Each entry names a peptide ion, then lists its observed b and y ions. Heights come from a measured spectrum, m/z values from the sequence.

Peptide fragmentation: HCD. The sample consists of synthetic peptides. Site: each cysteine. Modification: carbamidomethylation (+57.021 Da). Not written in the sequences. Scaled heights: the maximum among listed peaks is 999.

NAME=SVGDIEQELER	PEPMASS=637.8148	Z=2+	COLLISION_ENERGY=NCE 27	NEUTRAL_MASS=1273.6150
m/z,Intensität,Zuordnung
175.119,63,y1
187.108,410,b2
244.129,69,b3
304.162,72,y2
359.156,158,b4
402.198,10,y6^2
417.246,71,y3
458.740,44,y7^2
472.240,62,b5
516.254,13,y8^2
544.765,63,y9^2
546.288,103,y4
594.299,42,y10^2
601.283,18,b6
674.347,220,y5
729.341,9,b7
803.389,483,y6
858.384,9,b8
916.473,209,y7
971.468,6,b9
1031.500,99,y8
1088.522,999,y9
1100.511,6,b10
//

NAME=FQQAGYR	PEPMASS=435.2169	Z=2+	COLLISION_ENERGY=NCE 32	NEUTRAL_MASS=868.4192
m/z,Intensität,Zuordnung
175.119,214,y1
233.624,6,y4^2
276.134,239,b2
338.182,44,y2
361.683,8,y6^2
395.204,240,y3
404.193,27,b3
466.241,441,y4
475.230,4,b4
594.299,999,y5
722.358,145,y6
//

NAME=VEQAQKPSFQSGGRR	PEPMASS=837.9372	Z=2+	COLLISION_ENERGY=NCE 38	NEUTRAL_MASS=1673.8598
m/z,Intensität,Zuordnung
175.119,999,y1
229.118,387,b2
357.177,848,b3
428.214,373,b4
496.257,237,y9^2
560.305,478,y10^2
723.882,588,y13^2
788.403,294,y14^2
894.454,201,y8
991.507,826,y9
1119.602,213,y10
1500.755,263,b14
//

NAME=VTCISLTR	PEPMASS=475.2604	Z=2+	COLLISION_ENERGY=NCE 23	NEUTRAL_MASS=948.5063
m/z,Intensität,Zuordnung
175.119,11,y1
201.123,430,b2
276.167,43,y2
361.154,138,b3
375.202,596,y6^2
389.251,65,y3
425.726,443,y7^2
474.238,48,b4
476.283,547,y4
561.270,11,b5
589.367,413,y5
749.397,999,y6
850.445,228,y7
//

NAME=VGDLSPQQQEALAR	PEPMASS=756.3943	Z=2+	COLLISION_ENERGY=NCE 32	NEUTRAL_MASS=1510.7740
m/z,Intensität,Zuordnung
157.097,49,b2
175.119,77,y1
246.156,100,y2
272.124,407,b3
359.240,58,y3
385.208,36,b4
408.222,14,y7^2
430.277,102,y4
472.240,109,b5
520.778,468,y9^2
559.320,88,y5
564.294,103,y10^2
569.293,12,b6
620.836,3,y11^2
687.378,119,y6
697.352,8,b7
706.860,4,y13^2
815.437,151,y7
825.410,6,b8
943.496,67,y8
953.469,8,b9
1040.548,999,y9
1082.511,2,b10
1127.580,291,y10
1153.548,4,b11
1240.664,18,y11
1355.691,7,y12
1412.713,8,y13
//

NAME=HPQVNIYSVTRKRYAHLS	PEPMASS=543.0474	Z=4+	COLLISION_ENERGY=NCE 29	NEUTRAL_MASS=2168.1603
m/z,Intensität,Zuordnung
106.050,96,y1
110.071,656,H immonium
182.092,6,b3^2
214.119,16,y4^2
219.134,177,y2
231.627,8,b4^2
235.119,215,b2
288.648,91,b5^2
356.193,12,y3
363.178,115,b3
426.722,6,b7^2
439.918,21,y11^3
462.246,103,b4
494.272,105,y12^3
531.967,48,y13^3
566.323,28,y9^2
569.981,28,y14^3
576.289,357,b5
603.004,25,y15^3
605.332,214,b15^3
615.857,66,y10^2
645.690,234,y16^3
651.018,999,b16^3
659.373,620,y11^2
678.041,655,y17^3
688.713,66,b17^3
689.373,232,b6
740.905,553,y12^2
746.394,16,y6
797.447,101,y13^2
854.468,93,y14^2
904.002,124,y15^2
907.495,53,b15^2
968.032,42,y16^2
//

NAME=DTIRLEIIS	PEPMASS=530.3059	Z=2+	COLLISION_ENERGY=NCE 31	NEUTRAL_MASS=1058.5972
m/z,Intensität,Zuordnung
106.050,93,y1
217.082,17,b2
219.134,112,y2
364.701,39,b6^2
421.243,11,b7^2
486.267,19,b4
599.351,24,b5
728.394,606,b6
730.446,16,y6
841.478,999,b7
843.530,23,y7
954.562,133,b8
//

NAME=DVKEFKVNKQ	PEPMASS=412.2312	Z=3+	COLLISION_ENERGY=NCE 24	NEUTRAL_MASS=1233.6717
m/z,Intensität,Zuordnung
147.076,184,y1
195.111,21,y3^2
215.103,105,b2
244.645,61,y4^2
275.171,42,y2
308.692,39,y5^2
343.198,36,b3
382.227,472,y6^2
389.214,154,y3
423.740,55,b7^2
446.748,166,y7^2
472.240,198,b4
480.761,18,b8^2
488.283,232,y4
510.795,999,y8^2
544.809,218,b9^2
560.330,56,y9^2
616.378,18,y5
619.309,54,b5
747.404,43,b6
763.446,20,y6
846.472,10,b7
892.489,16,y7
//

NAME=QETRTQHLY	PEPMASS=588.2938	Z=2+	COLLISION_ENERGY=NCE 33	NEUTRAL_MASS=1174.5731
m/z,Intensität,Zuordnung
182.081,97,y1
258.108,46,b2
295.165,210,y2
372.685,64,b6^2
441.215,934,b7^2
459.743,59,y7^2
497.757,314,b8^2
515.257,36,b4
524.265,9,y8^2
616.305,88,b5
661.330,14,y5
744.363,999,b6
817.432,26,y6
881.422,677,b7
918.479,168,y7
1047.522,45,y8
//

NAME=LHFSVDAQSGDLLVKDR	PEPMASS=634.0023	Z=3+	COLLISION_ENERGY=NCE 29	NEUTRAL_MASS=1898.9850
m/z,Intensität,Zuordnung
175.119,463,y1
251.150,999,b2
290.146,86,y2
385.695,63,b7^2
398.219,241,b3
418.241,170,y3
458.267,79,y8^2
501.783,129,y9^2
579.265,107,b11^2
584.319,133,b5
601.330,206,y11^2
630.393,305,y5
658.844,104,y12^2
699.346,211,b6
708.378,271,y13^2
751.894,368,y14^2
770.383,149,b7
825.428,890,y15^2
858.504,173,y7
863.444,88,b16^2
893.958,92,y16^2
898.442,123,b8
915.526,228,y8
1002.558,319,y9
1130.616,141,y10
1157.522,121,b11
//